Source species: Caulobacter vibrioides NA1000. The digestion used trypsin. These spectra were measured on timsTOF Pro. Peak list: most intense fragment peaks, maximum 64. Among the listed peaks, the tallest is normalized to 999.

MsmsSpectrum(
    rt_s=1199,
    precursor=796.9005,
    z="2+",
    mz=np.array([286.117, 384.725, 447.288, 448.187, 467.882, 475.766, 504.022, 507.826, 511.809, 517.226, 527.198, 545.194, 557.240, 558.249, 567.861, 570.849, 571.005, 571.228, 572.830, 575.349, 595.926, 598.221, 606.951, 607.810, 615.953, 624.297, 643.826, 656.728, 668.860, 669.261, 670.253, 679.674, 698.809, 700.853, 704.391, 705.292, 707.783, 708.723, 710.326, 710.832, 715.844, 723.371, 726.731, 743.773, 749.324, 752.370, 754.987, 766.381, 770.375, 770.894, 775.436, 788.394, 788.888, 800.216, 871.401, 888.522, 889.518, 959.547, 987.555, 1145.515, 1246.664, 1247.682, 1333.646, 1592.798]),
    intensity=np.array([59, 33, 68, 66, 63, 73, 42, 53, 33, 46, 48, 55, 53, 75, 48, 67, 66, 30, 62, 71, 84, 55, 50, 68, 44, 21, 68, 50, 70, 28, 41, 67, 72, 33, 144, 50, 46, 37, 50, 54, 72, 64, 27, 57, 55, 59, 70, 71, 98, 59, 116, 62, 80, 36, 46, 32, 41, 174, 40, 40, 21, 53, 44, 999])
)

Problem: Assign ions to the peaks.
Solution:
447.288	y_4
448.187	b_4
545.194	b_5-H2O
575.349	y_5
704.391	y_6
705.292	b_7
775.436	y_7
788.394	parent-NH3++
871.401	b_9-H2O
888.522	y_8
959.547	y_9
1246.664	y_12
1592.798	parent

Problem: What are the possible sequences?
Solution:
* MQSTDAALAEQATKK (confidence 99%)

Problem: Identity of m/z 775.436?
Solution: The peak at m/z 775.436 is y_7: the last 7 residues (AEQATKK), charge 1+.